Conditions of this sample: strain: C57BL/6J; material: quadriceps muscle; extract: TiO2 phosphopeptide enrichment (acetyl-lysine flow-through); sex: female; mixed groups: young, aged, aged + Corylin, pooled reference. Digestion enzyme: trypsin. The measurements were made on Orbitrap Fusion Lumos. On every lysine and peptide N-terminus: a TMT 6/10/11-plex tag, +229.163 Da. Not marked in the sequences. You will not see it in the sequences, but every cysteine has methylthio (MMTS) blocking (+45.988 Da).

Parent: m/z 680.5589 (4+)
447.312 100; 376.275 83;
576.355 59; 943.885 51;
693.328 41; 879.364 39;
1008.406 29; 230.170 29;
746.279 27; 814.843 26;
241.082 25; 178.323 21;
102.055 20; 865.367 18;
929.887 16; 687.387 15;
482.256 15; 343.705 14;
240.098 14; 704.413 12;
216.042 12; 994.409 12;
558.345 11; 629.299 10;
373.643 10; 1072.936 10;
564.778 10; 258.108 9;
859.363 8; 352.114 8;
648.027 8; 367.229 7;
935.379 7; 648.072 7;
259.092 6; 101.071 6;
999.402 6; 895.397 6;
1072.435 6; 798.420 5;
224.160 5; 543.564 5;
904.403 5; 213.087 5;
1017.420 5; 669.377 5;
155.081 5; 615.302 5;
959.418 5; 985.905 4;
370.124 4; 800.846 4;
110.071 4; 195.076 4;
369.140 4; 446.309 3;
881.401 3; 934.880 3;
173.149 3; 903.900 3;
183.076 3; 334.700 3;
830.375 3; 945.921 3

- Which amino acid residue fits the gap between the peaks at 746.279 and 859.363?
  The step is 113.084; leucine or isoleucine (L/I) has residue mass 113.084 and matches it.

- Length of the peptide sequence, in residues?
  A total of 17 residues.

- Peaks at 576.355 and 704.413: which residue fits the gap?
  Peak-to-peak difference 128.058; matches glutamine (Q), residue mass 128.059.

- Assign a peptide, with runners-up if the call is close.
  HDCDLLREQY(ph)EEEQEAK [99%]

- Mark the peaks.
  101.07: immonium Q
102.06: immonium E
110.07: immonium H
216.04: immonium Y(ph)
224.16: y(2)++
230.17: tag ion
240.10: EQ-H2O internal
241.08: EE-H2O internal
258.11: EQ internal
259.09: EE internal
343.71: y(4)-H2O++
367.23: b(1)+
373.64: b(4)++
376.28: y(1)+
447.31: y(2)+
482.26: b(2)+
543.56: b(10)+++
558.35: y(3)-H2O+
564.78: b(7)++
576.36: y(3)+
629.30: b(8)++
687.39: y(4)-NH3+
693.33: b(9)++
704.41: y(4)+
746.28: b(4)+
814.84: b(10)++
859.36: b(5)+
879.36: b(11)++
934.88: b(12)-H2O++
935.38: b(12)-NH3++
943.89: b(12)++
999.40: b(13)-H2O++
1008.41: b(13)++
1072.44: b(14)++
1072.94: b(14)++ isotope

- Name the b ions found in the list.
  b1, b2, b4, b5, b7, b8, b9, b10, b11, b12, b13 and b14.

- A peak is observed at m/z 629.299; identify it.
  m/z 629.299 is b(8)++: the first 8 residues (HDCDLLRE), charge 2+.